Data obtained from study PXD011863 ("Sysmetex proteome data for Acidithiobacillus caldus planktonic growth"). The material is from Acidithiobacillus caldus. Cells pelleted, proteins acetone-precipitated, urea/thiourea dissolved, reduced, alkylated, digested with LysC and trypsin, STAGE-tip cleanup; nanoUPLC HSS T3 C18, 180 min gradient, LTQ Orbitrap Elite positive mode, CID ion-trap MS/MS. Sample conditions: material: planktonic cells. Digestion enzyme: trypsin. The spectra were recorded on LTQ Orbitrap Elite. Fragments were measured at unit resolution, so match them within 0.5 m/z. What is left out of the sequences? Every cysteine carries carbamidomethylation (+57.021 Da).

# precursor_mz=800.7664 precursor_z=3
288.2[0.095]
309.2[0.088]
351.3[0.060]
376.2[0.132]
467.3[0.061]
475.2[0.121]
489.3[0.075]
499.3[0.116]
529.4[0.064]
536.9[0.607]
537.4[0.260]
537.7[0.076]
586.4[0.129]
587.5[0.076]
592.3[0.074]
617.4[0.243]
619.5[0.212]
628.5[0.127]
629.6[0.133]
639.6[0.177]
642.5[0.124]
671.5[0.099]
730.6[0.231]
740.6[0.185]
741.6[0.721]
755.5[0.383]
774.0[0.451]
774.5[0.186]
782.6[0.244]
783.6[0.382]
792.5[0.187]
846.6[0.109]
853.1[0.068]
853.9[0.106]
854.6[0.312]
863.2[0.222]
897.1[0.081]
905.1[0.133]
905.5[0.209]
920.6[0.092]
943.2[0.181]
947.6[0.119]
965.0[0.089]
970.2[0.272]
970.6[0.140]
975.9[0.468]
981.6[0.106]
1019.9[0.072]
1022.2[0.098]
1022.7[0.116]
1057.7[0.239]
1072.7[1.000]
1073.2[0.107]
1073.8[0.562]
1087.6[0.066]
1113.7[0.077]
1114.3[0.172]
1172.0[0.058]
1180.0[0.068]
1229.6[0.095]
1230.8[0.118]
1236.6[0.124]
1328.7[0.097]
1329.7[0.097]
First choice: VGGSDLLLVMDEVPENLFLALR - highly likely
Elemental formula: C108H178N26O33S; Mass error: +0.1 ppm; Cleavages seen: 10 of 21; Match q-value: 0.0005; Precursor neutral mass: 2399.277 Da; Stretches of unproven order: V1-L6, M10-E12, P14-E15, N16-L17, L19-A20, L21-R22
Ions assigned: 1072.7 is y9; 536.9 is y9++; 774.0 is y13++; 755.5 is b8; 854.6 is b9; 619.5 is y5; 586.4 is y10++; 642.5 is b7; 846.6 is y7; 1329.7 is b13 iso1; 1328.7 is b13; 1229.6 is b12; 288.2 is y2; 965.0 is b18++; 529.4 is b6